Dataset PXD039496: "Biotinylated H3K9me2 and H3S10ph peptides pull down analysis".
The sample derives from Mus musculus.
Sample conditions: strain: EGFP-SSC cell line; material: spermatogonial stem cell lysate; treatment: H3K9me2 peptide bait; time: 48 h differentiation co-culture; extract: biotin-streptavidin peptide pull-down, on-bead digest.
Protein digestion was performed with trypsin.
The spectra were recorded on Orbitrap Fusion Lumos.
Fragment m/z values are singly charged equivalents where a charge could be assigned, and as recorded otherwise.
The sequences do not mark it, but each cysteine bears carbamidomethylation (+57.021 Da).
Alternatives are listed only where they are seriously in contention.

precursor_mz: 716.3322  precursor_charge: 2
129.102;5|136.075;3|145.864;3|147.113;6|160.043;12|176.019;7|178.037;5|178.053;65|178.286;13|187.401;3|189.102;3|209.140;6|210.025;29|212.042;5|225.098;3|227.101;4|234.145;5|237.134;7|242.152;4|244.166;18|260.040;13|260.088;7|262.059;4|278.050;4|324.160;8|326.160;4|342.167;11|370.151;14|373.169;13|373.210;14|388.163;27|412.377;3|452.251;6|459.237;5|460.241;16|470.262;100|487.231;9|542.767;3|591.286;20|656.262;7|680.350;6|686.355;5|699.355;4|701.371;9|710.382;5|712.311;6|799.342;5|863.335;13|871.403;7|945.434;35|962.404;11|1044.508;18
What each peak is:
y1-H2O+	129.102
imm Y	136.075
y1+	147.113
int. HV-CO	209.140
int. SH	225.098
int. PE	227.101
int. HV	237.134
b3-H2O+	370.151
y3+	373.210
b3+	388.163
y4-H2O+	452.251
a4+	459.237
y4+	470.262
b4+	487.231
y10++	591.286
b7+	863.335
y8+	945.434
b8+	962.404
y9+	1044.508
Call: YSHVSECVPPEK, probability 99%
PTMs: only the fixed ones; Chemical formula: C62H94N16O21S; Calculated mass: 1430.6500 Da; Precursor error: -0.1 ppm; Backbone bonds with an ion: 7 of 11; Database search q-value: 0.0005; Protein: Protein RRP5 homolog (Pdcd11, Q6NS46); Protein's organism: Mus musculus; Residues whose order the peaks leave open: Y1-S2, S5-C7, P10-E11